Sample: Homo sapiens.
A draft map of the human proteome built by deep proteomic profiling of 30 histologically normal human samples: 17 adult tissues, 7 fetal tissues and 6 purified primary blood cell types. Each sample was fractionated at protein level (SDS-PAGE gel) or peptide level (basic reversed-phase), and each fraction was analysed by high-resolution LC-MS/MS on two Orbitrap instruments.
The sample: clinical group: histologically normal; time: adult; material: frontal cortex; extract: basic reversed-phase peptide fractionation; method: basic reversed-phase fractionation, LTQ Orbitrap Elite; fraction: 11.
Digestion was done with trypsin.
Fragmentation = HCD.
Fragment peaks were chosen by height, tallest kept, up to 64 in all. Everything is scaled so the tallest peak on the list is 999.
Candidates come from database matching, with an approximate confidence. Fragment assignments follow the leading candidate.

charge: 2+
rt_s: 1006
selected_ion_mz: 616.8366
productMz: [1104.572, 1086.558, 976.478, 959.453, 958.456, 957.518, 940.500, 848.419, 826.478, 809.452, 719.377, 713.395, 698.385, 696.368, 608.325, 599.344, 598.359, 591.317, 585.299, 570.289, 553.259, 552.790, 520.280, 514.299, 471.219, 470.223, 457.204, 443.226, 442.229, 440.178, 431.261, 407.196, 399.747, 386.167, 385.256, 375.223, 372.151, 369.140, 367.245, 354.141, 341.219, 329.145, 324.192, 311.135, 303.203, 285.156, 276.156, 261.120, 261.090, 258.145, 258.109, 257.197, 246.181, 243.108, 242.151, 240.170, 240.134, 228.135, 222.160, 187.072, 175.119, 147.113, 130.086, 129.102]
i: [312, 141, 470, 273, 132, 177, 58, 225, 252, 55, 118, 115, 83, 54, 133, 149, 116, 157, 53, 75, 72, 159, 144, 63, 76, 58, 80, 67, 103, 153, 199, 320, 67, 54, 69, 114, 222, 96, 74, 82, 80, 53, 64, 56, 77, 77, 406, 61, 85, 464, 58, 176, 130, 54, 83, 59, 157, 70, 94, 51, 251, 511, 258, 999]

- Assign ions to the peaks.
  {"y1": 147.11, "y2": 276.16, "y3": 407.20, "y4": 520.28, "y5": 591.32, "y6": 719.38, "y7": 848.42, "y8": 976.48, "y9": 1104.57, "y9²⁺": 552.79, "b2": 257.20, "b3": 385.26, "b4": 514.30, "b6": 713.40, "b7": 826.48, "b8": 957.52, "b9": 1086.56, "y1-H2O": 129.10, "y1-NH3": 130.09, "y2-H2O": 258.15, "y8-NH3": 959.45, "b2-NH3": 240.17, "b3-H2O": 367.25, "b6-NH3": 696.37, "b7-NH3": 809.45, "b8-NH3": 940.50, "precursor-NH3²⁺": 608.33, "int(QE)": 258.11, "int(ME)": 261.09, "int(EQA-H2O)": 311.14, "int(EQA)": 329.15, "int(QEQ)": 386.17, "int(EQAL)": 442.23, "int(QEQA)": 457.20}

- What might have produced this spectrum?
  1. KKQEQALMEK (confidence 99%)

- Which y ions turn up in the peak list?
  y1, y2, y3, y4, y5, y6, y7, y8 and y9.

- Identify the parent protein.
  Formin-like protein 2 (FMNL2, Q96PY5), residues 992 to 1001.

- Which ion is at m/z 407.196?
  m/z 407.196: y3, the last 3 residues (MEK), charge 1+.

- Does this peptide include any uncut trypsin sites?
  Total missed: 2 (after K1 and K2).